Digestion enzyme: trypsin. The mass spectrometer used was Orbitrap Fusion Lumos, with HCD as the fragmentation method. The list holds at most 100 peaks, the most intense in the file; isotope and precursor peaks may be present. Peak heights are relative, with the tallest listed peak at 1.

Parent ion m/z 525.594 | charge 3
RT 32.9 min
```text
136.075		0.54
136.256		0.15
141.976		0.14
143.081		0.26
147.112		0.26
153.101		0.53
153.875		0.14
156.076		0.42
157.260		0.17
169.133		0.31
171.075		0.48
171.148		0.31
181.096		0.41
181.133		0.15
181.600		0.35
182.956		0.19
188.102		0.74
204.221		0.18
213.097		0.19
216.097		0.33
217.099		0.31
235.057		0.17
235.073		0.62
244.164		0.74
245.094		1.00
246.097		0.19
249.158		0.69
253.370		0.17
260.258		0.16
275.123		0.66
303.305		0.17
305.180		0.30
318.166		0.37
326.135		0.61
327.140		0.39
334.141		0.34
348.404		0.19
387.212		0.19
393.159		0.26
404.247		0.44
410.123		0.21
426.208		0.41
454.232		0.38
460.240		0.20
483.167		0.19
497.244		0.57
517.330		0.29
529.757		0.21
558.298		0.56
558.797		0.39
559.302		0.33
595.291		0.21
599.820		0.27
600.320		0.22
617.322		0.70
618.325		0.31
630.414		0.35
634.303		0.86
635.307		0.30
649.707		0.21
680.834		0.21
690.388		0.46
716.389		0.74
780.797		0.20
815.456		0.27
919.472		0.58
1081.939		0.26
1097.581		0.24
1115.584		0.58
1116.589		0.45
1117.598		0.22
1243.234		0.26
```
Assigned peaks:
156.08,y1
213.10,y2
426.21,y4
497.24,y5
634.30,y6
919.47,y9
460.24,y9²⁺
1115.58,y11
558.30,y11²⁺
216.10,b2
1097.58,y11-H2O
188.10,a2
558.80,y11²⁺ M+1
559.30,y11²⁺ M+2
635.31,y6 M+1
1116.59,y11 M+1
1117.60,y11 M+2
Proposed peptide: NTPM[Oxidation]PVATLHAVNGH
Chance of being right: 0.90
Could also be: NTP[Oxidation]MPVATLHAVNGH [0.05]
The peaks do not settle the modification site.
Modified residues: oxidation on M4 | Bond coverage: 8 of 14 | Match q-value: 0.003 | Specificity: one end was not made by the enzyme | Stretches of unproven order: N1-T2, P3-M4, P5-V6, A7-L9, V12-N13